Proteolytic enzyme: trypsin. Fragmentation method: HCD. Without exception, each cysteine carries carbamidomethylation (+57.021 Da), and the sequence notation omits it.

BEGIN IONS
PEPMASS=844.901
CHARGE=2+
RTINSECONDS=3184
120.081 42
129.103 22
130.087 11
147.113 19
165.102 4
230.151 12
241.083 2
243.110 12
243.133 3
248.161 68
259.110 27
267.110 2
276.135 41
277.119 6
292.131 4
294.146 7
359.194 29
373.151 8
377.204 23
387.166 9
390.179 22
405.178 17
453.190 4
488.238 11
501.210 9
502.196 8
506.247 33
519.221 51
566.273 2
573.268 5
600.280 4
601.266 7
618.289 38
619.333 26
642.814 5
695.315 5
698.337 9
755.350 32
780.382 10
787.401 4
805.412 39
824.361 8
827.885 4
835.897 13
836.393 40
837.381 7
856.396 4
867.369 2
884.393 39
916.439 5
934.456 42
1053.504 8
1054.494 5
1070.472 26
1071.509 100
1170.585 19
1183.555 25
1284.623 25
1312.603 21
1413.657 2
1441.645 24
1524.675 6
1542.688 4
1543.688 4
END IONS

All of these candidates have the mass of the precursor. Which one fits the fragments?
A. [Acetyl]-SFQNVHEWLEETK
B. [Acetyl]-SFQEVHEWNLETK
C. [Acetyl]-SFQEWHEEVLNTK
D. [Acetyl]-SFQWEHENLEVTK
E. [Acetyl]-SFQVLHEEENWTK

It is A, [Acetyl]-SFQNVHEWLEETK. Series b and y, matched ions: 23 for A, 11 for B, 9 for C, 9 for D and 9 for E.

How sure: firm
Fragment assignments: imm. F 120.081, y1-H2O 129.103, y1-NH3 130.087, y1 147.113, y2-H2O 230.151, int(QN) 243.110, int(LE) 243.133, y2 248.161, b2-H2O 259.110, int(HE) 267.110, int(FQ) 276.135, b2 277.119, y3-H2O 359.194, y3 377.204, b3-H2O 387.166, int(FQN) 390.179, b3 405.178, int(HEW) 453.190, y4-H2O 488.238, b4-H2O 501.210, b4-NH3 502.196, y4 506.247, b4 519.221, int(HEWL) 566.273, b5-H2O 600.280, b5-NH3 601.266, b5 618.289, y5 619.333, y10(2+) 642.814, y11-NH3(2+) 698.337, b6 755.350, y12(2+) 780.382, y6-H2O 787.401, y6 805.412, precursor-H2O(2+) 835.897, precursor-NH3(2+) 836.393, a7 856.396, b7-NH3 867.369, b7 884.393, y7-H2O 916.439, y7 934.456, y8-H2O 1053.504, y8-NH3 1054.494, b8 1070.472, y8 1071.509, y9 1170.585, b9 1183.555, y10 1284.623, b10 1312.603, a11 1413.657, b11 1441.645, b12-H2O 1524.675, b12 1542.688, b12 M+1 1543.688